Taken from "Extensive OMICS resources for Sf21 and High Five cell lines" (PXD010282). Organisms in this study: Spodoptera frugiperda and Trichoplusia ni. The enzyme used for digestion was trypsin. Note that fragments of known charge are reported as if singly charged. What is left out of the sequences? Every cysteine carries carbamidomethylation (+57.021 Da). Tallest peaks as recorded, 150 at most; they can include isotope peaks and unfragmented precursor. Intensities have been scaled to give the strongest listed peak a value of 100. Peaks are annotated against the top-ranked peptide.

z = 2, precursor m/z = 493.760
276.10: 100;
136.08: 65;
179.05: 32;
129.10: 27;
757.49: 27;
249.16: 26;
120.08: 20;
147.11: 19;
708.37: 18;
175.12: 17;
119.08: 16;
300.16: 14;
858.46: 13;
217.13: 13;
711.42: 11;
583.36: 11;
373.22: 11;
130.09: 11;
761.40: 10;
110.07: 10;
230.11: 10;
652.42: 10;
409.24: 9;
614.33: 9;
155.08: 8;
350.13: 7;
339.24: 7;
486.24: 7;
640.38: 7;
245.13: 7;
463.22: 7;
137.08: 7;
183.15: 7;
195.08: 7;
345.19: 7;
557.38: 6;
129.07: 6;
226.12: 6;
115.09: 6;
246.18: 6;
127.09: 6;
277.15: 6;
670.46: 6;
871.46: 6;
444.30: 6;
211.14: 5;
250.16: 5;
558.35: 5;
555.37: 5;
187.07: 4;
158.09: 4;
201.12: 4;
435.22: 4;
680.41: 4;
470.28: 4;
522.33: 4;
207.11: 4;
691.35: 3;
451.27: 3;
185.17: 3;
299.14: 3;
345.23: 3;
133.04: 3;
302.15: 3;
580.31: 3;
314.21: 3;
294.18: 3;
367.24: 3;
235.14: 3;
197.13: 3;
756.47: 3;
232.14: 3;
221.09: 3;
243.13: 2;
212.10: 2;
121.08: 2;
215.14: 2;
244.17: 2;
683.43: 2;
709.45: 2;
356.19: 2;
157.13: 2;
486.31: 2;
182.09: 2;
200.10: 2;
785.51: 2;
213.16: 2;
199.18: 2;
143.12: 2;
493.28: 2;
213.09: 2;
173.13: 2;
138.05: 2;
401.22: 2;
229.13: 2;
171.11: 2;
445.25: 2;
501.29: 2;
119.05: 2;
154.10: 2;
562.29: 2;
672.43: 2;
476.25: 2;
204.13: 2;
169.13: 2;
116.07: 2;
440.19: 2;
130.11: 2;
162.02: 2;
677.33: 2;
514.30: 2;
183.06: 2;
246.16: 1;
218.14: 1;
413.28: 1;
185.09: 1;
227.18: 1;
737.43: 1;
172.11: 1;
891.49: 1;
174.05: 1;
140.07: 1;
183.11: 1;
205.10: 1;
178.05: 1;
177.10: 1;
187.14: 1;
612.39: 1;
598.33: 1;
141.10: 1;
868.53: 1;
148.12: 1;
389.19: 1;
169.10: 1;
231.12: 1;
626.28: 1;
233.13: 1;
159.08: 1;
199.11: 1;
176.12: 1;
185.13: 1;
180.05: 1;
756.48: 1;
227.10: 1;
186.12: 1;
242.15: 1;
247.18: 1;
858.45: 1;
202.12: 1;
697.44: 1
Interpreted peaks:
* 179.05 = y1
* 276.10 = y2
* 389.19 = y3
* 486.24 = y4
* 614.33 = y5
* 761.40 = y6
* 858.46 = y7
* 129.07 = b2
* 226.12 = b3
* 711.42 = b7
* 683.43 = a7
* 302.15 = internal GPF
* 339.24 = internal KPL
* 373.22 = internal PFK
* 486.31 = internal FKPL
* 583.36 = internal PFKPL
* 680.41 = internal PFKPLP
* 120.08 = imm. F
* 133.04 = imm. C(cam)
* 121.08 = imm. F 13C
* 180.05 = y1 13C
Candidate sequences: {"AGPFKPLPC": "99%"}
PTMs: only the fixed ones
Monoisotopic mass: 985.5055 Da
Matched intensity: 30%
Bonds covered: 7 of 8
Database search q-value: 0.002
Observed mass: 985.505 Da
Termini: one end was not made by the enzyme
Residues whose order the peaks leave open: A1-G2